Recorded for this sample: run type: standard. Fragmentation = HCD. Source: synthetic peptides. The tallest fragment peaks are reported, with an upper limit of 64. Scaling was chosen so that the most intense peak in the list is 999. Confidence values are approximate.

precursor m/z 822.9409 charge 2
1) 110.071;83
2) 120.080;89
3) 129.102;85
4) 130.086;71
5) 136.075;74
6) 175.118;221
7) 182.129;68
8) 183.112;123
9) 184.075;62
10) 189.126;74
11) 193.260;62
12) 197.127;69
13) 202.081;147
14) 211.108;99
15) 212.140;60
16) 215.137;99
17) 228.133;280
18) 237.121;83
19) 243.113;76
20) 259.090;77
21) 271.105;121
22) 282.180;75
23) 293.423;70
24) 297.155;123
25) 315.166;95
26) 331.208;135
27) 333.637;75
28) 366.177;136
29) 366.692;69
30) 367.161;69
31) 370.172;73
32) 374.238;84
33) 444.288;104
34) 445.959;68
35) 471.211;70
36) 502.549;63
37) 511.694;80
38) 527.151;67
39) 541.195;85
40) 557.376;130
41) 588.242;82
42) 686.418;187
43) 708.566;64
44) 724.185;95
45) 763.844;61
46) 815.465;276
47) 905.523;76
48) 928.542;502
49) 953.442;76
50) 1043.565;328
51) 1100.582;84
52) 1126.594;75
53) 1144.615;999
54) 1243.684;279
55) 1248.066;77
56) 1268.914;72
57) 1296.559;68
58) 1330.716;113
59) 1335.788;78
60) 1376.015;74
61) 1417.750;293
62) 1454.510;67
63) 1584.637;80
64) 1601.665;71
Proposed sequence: INSSVTDIEEIIGVR (firm, 99%)
Modified residues: none
Formula: C70H121N19O26
Calculated monoisotopic mass: 1643.8730 Da
Measured neutral mass: 1643.867 Da
Order not shown by the fragments: I1-N2, G13-V14
Identified fragments: 1144.615 y10, 928.542 y8, 1043.565 y9, 1417.750 y13, 228.133 b2, 1243.684 y11, 815.465 y7, 175.118 y1, 686.418 y6, 202.081 int NS, 331.208 y3, 557.376 y5, 297.155 b3-H2O, 1330.716 y12, 444.288 y4, 211.108 b2-NH3, 315.166 b3, 259.090 int EE, 1126.594 y10-H2O